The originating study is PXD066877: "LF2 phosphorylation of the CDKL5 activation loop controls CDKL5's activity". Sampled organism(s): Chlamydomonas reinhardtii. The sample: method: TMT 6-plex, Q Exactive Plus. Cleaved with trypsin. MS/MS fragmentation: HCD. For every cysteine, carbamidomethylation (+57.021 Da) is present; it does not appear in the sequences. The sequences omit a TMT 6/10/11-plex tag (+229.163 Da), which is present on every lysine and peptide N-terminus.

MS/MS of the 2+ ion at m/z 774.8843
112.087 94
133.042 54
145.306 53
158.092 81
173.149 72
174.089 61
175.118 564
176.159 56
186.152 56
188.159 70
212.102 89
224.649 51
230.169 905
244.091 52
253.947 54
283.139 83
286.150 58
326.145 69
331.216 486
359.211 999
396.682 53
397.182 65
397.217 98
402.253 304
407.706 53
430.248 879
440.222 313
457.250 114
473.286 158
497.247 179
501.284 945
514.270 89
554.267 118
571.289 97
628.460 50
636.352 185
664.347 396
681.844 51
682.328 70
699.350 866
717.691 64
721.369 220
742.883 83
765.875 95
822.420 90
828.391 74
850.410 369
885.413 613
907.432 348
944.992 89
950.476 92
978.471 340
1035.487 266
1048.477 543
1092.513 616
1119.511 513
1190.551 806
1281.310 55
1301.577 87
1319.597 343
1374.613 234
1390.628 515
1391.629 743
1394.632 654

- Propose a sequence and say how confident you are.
  EAAYGEGAGGPGGAR
Est. probability: 0.99

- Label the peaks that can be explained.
  175.118 (y1); 457.250 (y5); 514.270 (y6); 571.289 (y7); 286.150 (y7++); 699.350 (y9); 828.391 (y10); 885.413 (y11); 1048.477 (y12); 1119.511 (y13); 1190.551 (y14); 359.211 (b1); 430.248 (b2); 501.284 (b3); 664.347 (b4); 721.369 (b5); 850.410 (b6); 907.432 (b7); 978.471 (b8); 1035.487 (b9); 1092.513 (b10); 158.092 (y1-NH3); 440.222 (y5-NH3); 497.247 (y6-NH3); 554.267 (y7-NH3); 682.328 (y9-NH3); 331.216 (a1); 402.253 (a2); 473.286 (a3); 636.352 (a4); 822.420 (a6); 950.476 (a8); 765.875 (prec-H2O++); 212.102 (int. GGP); 244.091 (int. GEG); 283.139 (int. AGGP); 112.087 (imm(R-NH3)); 230.169 (tag ion)

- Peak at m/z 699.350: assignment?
  m/z: 699.350 | Ion: y9 | Description: the last 9 residues (GAGGPGGAR), charge 1+